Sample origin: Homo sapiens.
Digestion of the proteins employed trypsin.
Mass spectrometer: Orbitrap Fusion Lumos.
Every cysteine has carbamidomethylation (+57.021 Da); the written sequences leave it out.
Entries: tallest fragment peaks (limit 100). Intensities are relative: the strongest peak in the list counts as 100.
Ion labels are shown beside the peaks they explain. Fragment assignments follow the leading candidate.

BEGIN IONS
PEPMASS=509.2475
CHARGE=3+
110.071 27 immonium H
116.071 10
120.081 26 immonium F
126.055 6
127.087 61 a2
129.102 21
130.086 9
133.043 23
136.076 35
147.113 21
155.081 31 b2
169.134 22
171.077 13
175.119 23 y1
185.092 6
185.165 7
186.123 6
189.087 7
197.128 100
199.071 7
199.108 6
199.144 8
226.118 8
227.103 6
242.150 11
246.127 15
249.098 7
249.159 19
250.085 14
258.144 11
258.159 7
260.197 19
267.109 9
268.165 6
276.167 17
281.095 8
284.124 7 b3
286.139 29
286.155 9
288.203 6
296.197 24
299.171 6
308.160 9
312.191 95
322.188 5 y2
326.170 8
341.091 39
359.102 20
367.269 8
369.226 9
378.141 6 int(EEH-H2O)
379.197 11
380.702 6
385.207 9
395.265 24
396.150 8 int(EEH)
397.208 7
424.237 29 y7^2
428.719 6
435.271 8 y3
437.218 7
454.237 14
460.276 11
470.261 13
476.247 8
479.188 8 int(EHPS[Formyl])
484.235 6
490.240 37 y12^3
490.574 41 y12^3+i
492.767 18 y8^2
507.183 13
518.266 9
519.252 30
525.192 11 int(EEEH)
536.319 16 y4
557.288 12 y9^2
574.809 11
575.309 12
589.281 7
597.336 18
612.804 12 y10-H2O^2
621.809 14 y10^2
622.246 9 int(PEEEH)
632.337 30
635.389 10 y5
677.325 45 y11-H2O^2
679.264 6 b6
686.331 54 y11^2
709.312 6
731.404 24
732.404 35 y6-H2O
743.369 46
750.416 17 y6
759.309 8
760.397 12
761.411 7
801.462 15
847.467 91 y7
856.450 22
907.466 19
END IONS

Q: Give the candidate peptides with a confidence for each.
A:
#1 GPEEEHPS[Formyl]VTLFR | high, 90%